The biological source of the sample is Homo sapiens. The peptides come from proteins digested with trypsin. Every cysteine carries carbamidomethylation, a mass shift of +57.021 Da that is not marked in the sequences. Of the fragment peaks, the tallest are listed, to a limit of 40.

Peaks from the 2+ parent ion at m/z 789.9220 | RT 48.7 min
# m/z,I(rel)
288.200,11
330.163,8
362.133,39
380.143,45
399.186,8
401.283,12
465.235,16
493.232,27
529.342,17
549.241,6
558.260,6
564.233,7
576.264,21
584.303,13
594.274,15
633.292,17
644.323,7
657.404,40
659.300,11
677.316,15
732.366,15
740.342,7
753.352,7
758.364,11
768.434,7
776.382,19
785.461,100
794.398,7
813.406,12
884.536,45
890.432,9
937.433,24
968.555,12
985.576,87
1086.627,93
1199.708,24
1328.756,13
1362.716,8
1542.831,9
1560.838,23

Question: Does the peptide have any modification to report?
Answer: No, there is none to report.

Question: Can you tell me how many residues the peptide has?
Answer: 13 amino acid residues.

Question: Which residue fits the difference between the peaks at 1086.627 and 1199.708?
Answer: The two peaks differ by 113.081; this matches leucine or isoleucine (L/I), residue mass 113.084.

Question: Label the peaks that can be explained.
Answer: y_2 (288.200) | internal-SEL (330.163) | b_3-H2O (362.133) | b_3 (380.143) | y_3 (401.283) | a_4 (465.235) | b_4 (493.232) | y_4 (529.342) | b_5-H2O (576.264) | b_5 (594.274) | y_5 (657.404) | b_6-H2O (677.316) | y_6-NH3 (768.434) | b_7-H2O (776.382) | y_6 (785.461) | b_7 (794.398) | y_7 (884.536) | y_8-NH3 (968.555) | y_8 (985.576) | y_9 (1086.627) | y_10 (1199.708) | y_11 (1328.756)

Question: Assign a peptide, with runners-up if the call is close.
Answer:
  YSELTTVQQQLIR, 0.99

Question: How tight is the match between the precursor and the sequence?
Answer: From the calculated m/z, 789.9279, an error of -7.5 ppm follows.

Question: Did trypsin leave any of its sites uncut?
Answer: None were missed.